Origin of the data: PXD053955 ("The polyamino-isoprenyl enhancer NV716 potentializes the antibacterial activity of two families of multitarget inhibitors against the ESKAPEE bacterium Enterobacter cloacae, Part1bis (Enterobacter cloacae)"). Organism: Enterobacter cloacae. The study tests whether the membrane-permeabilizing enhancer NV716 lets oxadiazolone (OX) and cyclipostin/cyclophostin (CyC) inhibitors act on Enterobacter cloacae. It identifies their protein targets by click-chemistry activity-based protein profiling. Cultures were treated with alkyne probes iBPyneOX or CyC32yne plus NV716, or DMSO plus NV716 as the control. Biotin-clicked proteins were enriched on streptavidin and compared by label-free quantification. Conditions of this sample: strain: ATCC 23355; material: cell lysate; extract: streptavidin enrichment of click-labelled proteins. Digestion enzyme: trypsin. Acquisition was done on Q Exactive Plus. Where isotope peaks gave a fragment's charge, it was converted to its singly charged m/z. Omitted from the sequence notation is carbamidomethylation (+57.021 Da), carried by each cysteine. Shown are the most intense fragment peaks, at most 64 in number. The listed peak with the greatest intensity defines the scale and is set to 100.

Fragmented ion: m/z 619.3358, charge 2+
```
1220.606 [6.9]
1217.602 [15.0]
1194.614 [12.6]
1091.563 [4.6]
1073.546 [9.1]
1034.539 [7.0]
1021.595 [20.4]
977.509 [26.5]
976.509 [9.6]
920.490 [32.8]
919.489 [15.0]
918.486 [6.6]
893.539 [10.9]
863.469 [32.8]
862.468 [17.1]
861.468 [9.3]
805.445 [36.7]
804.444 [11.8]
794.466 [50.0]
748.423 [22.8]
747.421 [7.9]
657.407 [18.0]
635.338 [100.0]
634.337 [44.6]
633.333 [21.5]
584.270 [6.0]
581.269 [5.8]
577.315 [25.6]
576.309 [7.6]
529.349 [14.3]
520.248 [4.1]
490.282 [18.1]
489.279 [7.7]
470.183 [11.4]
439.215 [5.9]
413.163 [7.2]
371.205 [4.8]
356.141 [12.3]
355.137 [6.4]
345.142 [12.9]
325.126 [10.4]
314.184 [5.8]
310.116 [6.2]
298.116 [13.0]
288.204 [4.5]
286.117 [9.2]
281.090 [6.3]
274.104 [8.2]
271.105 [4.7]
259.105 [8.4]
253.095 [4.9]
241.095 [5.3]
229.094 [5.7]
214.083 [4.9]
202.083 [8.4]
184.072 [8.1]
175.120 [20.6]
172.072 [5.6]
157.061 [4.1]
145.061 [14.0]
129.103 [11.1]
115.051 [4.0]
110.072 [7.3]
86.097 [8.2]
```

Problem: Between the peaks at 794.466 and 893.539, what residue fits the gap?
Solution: That is a gap of 99.073, so it matches valine (V) (residue mass 99.068).

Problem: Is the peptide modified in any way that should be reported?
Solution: No modification to report.

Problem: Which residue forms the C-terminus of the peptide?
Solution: Arginine, R.

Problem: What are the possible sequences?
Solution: SEGAVHQGIIAR (confidence 99%)

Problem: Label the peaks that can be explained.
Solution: 175.120 -> y1+, 529.349 -> y5+, 657.407 -> y6+, 794.466 -> y7+, 893.539 -> y8+, 1021.595 -> y10+, 274.104 -> b3+, 345.142 -> b4+, 581.269 -> b6+, 86.097 -> immonium L/I, 110.072 -> immonium H

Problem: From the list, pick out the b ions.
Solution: b3, b4 and b6.

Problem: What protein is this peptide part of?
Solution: 23S rRNA (guanosine-2'-O-)-methyltransferase RlmB (rlmB, A0A7H8UA83), residues 62 to 73 (other genes whose proteins hold it: 1).